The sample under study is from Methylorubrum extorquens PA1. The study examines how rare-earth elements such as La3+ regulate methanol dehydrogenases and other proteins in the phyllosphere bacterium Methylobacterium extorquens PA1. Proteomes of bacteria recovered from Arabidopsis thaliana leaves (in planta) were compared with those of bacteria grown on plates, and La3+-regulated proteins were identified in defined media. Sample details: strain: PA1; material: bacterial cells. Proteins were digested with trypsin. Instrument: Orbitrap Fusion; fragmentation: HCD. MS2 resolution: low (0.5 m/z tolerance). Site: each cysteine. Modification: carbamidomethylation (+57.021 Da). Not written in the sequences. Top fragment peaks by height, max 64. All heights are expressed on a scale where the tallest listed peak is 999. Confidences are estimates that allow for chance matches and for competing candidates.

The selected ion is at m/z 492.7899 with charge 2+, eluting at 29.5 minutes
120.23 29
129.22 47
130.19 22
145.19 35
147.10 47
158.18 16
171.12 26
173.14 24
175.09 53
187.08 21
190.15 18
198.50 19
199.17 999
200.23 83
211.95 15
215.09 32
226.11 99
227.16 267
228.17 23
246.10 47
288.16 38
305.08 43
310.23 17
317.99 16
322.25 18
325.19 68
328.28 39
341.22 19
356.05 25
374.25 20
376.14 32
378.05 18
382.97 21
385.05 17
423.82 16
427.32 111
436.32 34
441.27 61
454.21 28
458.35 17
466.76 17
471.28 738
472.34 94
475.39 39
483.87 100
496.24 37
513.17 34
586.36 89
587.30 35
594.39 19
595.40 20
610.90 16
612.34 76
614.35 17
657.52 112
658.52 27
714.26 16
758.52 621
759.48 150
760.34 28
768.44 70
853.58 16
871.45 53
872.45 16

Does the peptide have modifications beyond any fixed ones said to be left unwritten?
No, none.

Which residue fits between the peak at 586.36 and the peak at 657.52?
The spacing comes out at 71.16. That corresponds to alanine (A), residue mass 71.04.

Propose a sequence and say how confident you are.
IITADPQVK
Assignment confidence: almost certain

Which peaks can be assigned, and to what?
  147.10 y1
  199.17 a2
  227.16 b2
  246.10 y2
  328.28 b3
  374.25 y3
  427.32 y8-H2O++
  436.32 y8++
  454.21 y4-NH3
  471.28 y4
  472.34 y4 isotope
  483.87 precursor-H2O++
  496.24 b5-H2O
  586.36 y5
  587.30 y5 isotope
  657.52 y6
  658.52 y6 isotope
  758.52 y7
  759.48 y7 isotope
  871.45 y8
  872.45 y8 isotope

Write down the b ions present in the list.
b2 and b3.

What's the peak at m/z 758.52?
Peak at m/z 758.52, assigned y7: the last 7 residues (TADPQVK), charge 1+.

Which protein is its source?
Succinate--CoA ligase [ADP-forming] subunit beta (sucC, A0A1S1P7B2), residues 314 to 322.